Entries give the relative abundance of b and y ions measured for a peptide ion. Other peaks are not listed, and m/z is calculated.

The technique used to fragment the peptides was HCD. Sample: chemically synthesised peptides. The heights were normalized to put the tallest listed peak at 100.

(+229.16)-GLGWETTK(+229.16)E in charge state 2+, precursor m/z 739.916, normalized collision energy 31
m/z 287.192: 31 b1+;
m/z 400.276: 52 b2+;
m/z 457.297: 34 b3+;
m/z 505.318: 19 y2+;
m/z 606.366: 17 y3+;
m/z 643.377: 39 b4+;
m/z 666.390: 100 b8++;
m/z 707.414: 50 y4+;
m/z 772.419: 53 b5+;
m/z 836.456: 36 y5+;
m/z 873.467: 21 b6+;
m/z 974.514: 12 b7+;
m/z 1022.536: 17 y6+;
m/z 1079.557: 40 y7+;
m/z 1192.641: 19 y8+

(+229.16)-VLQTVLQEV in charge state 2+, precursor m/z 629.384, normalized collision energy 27
m/z 118.086: 6 y1+;
m/z 247.129: 12 y2+;
m/z 329.239: 2 b1+;
m/z 375.187: 14 y3+;
m/z 488.271: 9 y4+;
m/z 570.381: 8 b3+;
m/z 671.429: 26 b4+;
m/z 770.497: 100 b5+;
m/z 883.581: 63 b6+;
m/z 1011.640: 31 b7+;
m/z 1140.683: 2 b8+

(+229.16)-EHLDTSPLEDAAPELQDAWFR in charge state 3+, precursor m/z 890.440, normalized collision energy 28
m/z 175.119: 2 y1+;
m/z 322.187: 4 y2+;
m/z 359.213: 1 b1+;
m/z 362.695: 2 b4++;
m/z 413.219: 1 b5++;
m/z 456.735: 8 b6++;
m/z 468.240: 2 y7++;
m/z 505.261: 4 b7++;
m/z 508.267: 5 y3+;
m/z 561.803: 14 b8++;
m/z 579.304: 9 y4+;
m/z 581.288: 46 y9++;
m/z 609.356: 3 b3+;
m/z 616.807: 7 y10++;
m/z 626.325: 23 b9++;
m/z 683.838: 90 b10++;
m/z 694.331: 6 y5+;
m/z 719.357: 74 b11++;
m/z 724.383: 6 b4+;
m/z 754.875: 27 b12++;
m/z 822.389: 9 y6+;
m/z 825.430: 7 b5+;
m/z 867.923: 3 b14++;
m/z 879.428: 3 y15++;
m/z 912.462: 29 b6+;
m/z 935.473: 11 y7+;
m/z 1064.516: 5 y8+;
m/z 1122.599: 4 b8+;
m/z 1161.569: 100 y9+;
m/z 1232.606: 16 y10+;
m/z 1251.642: 3 b9+;
m/z 1303.643: 6 y11+;
m/z 1366.669: 3 b10+;
m/z 1418.670: 7 y12+;
m/z 1437.706: 4 b11+;
m/z 1508.743: 12 b12+

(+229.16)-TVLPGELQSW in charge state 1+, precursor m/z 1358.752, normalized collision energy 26
m/z 331.218: 5 b1+;
m/z 420.188: 2 y3+;
m/z 430.286: 26 b2+;
m/z 543.370: 97 b3+;
m/z 640.423: 4 b4+;
m/z 697.445: 6 b5+;
m/z 816.389: 100 y7+;
m/z 826.487: 42 b6+;
m/z 929.473: 29 y8+;
m/z 939.571: 38 b7+;
m/z 1028.541: 3 y9+;
m/z 1067.630: 52 b8+;
m/z 1154.662: 40 b9+

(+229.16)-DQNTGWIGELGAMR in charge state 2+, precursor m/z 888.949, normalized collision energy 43
m/z 175.119: 73 y1+;
m/z 306.159: 12 y2+;
m/z 345.197: 100 b1+;
m/z 377.197: 7 y3+;
m/z 434.218: 19 y4+;
m/z 473.256: 35 b2+;
m/z 547.302: 47 y5+;
m/z 587.299: 33 b3+;
m/z 676.345: 2 y6+;
m/z 688.346: 20 b4+;
m/z 733.366: 25 y7+;
m/z 745.368: 68 b5+;
m/z 846.450: 17 y8+;
m/z 931.447: 45 b6+;
m/z 1032.530: 7 y9+;
m/z 1044.531: 10 b7+;
m/z 1089.551: 19 y10+;
m/z 1101.553: 11 b8+;
m/z 1190.599: 9 y11+;
m/z 1230.595: 9 b9+;
m/z 1304.642: 7 y12+;
m/z 1432.700: 17 y13+

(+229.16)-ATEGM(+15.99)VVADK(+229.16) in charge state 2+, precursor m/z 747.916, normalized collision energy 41
m/z 301.207: 45 b1+;
m/z 376.276: 100 y1+;
m/z 402.255: 25 b2+;
m/z 491.303: 19 y2+;
m/z 531.298: 31 b3+;
m/z 562.340: 34 y3+;
m/z 588.319: 33 b4+;
m/z 661.408: 25 y4+;
m/z 735.354: 8 b5+;
m/z 760.477: 13 y5+;
m/z 834.423: 4 b6+;
m/z 933.491: 2 b7+

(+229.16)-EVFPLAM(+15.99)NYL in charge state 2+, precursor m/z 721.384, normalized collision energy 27
m/z 295.165: 21 y2+;
m/z 359.213: 3 b1+;
m/z 409.208: 9 y3+;
m/z 458.281: 16 b2+;
m/z 556.244: 9 y4+;
m/z 605.350: 100 b3+;
m/z 627.281: 5 y5+;
m/z 702.402: 5 b4+;
m/z 815.486: 86 b5+;
m/z 837.417: 14 y7+;
m/z 886.524: 93 b6+;
m/z 984.486: 2 y8+;
m/z 1033.559: 33 b7+;
m/z 1147.602: 22 b8+